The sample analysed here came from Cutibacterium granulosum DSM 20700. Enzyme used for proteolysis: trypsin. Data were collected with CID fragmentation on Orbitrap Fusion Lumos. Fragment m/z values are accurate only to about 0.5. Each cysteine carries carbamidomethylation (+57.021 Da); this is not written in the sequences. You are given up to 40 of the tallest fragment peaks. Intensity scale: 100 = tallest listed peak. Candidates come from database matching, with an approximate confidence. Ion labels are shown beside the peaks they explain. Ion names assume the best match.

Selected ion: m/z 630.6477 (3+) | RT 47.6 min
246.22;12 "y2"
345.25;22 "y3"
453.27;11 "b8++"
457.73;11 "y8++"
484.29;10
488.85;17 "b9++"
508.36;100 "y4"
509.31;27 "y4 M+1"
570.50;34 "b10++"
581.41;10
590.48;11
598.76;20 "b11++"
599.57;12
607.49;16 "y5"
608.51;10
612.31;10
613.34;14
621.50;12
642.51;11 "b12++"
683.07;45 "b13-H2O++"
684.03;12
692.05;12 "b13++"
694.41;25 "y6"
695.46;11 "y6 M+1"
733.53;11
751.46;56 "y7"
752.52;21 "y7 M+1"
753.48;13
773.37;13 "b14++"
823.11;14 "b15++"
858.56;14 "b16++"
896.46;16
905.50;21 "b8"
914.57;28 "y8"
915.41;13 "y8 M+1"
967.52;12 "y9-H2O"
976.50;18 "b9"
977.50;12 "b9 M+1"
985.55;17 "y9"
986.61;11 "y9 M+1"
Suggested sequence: KDMAM(+15.99)QAIAYGSVYVAR
Match confidence: 55%
Next best: KDM(+15.99)AMQAIAYGSVYVAR (prob. 45%)
Same sequence; the site is what is uncertain.